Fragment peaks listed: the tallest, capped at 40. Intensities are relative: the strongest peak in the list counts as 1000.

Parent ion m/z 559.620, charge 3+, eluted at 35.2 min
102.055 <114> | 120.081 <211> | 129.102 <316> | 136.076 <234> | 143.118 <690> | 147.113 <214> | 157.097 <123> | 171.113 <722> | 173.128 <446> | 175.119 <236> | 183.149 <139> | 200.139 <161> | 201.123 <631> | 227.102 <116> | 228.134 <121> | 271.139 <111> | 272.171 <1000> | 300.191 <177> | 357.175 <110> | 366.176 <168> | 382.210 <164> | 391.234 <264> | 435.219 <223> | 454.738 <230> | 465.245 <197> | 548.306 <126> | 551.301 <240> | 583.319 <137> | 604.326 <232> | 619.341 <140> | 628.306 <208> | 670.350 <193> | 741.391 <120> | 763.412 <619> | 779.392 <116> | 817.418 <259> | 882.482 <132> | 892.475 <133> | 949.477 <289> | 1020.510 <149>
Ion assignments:
y1 +K	147.11
y4 +SSN	435.22
y5 +L	548.31
y6 +A	619.34
b3 +DHL	366.18
b4 +V	465.25
b5 +Y	628.31
b6 +L	741.39
y1-H2O	129.10
E immonium	102.06
Y immonium	136.08
Best candidate: DHLVYLTSEALSSNK [0.99]
PTMs: none
Theoretical neutral mass: 1675.8417 Da
Matched intensity: 20%
Bond coverage: 8 of 14
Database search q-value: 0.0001
Precursor neutral mass: 1675.838 Da
Likely co-fragmented peptide: VAADPQFPFK, 2+, precursor 560.30. Ions: b2 171.11, b4 357.18, y3 391.23, y6 763.41, y8 949.48, y9 1020.51

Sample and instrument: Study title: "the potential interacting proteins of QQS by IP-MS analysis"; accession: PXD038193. Sample species: Arabidopsis thaliana. Sample details: material: anthers; time: flower stage 12-15; genotype: QQS overexpression (35S:QQS-GFP); extract: anti-GFP immunoprecipitation. For digestion, trypsin was used. Peptides were fragmented with HCD and the spectra were recorded on LTQ.